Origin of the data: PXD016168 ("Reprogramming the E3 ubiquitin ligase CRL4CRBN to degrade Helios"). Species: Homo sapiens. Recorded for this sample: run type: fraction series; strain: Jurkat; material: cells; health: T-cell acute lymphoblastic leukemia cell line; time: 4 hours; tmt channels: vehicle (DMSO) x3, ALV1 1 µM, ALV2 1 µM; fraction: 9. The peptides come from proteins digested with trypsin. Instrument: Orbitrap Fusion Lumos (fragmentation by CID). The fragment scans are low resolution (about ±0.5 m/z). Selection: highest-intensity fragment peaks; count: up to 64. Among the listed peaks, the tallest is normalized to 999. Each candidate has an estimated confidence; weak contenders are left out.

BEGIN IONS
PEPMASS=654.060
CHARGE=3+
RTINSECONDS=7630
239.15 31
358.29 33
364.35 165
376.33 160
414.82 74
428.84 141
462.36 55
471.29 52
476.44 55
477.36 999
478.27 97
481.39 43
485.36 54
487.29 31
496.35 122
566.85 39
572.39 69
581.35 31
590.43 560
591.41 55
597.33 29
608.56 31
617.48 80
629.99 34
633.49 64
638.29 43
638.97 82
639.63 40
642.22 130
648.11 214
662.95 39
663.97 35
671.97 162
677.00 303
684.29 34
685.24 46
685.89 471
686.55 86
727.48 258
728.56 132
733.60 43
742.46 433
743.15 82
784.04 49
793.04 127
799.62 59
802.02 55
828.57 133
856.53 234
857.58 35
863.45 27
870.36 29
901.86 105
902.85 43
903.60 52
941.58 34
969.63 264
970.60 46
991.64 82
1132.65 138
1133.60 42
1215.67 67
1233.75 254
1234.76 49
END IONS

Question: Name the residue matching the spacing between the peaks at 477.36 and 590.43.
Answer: The separation is 113.07, consistent with leucine or isoleucine (L/I) at residue mass 113.08.

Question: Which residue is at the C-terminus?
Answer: Lysine, K.

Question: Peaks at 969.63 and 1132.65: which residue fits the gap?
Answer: The gap is 163.02, which matches tyrosine (Y), residue mass 163.06.

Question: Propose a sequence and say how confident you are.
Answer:
1. (tmt)-QLTLNGIYTHITK(tmt) (confidence 0.99)

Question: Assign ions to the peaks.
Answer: 239.15 (y2++) | 364.35 (y4++) | 376.33 (y1) | 414.82 (y5++) | 428.84 (b6++) | 471.29 (b2) | 476.44 (b7-H2O++) | 477.36 (y2) | 478.27 (y2 isotope) | 485.36 (b7++) | 496.35 (y6++) | 566.85 (b8++) | 581.35 (y8++) | 590.43 (y3) | 591.41 (y3 isotope) | 617.48 (b9++) | 648.11 (precursor-H2O+++) | 677.00 (b10-H2O++) | 685.89 (b10++) | 727.48 (y4) | 728.56 (y4 isotope) | 742.46 (b11++) | 793.04 (b12++ or y12-H2O++) | 799.62 (b5) | 802.02 (y12++) | 828.57 (y5) | 856.53 (b6) | 857.58 (b6 isotope) | 969.63 (b7) | 970.60 (b7 isotope) | 991.64 (y6) | 1132.65 (b8) | 1133.60 (b8 isotope) | 1233.75 (b9) | 1234.76 (b9 isotope)

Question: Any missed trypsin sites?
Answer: Zero missed sites.

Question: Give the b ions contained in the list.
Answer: b2, b5, b6, b7, b8, b9, b10 and b11.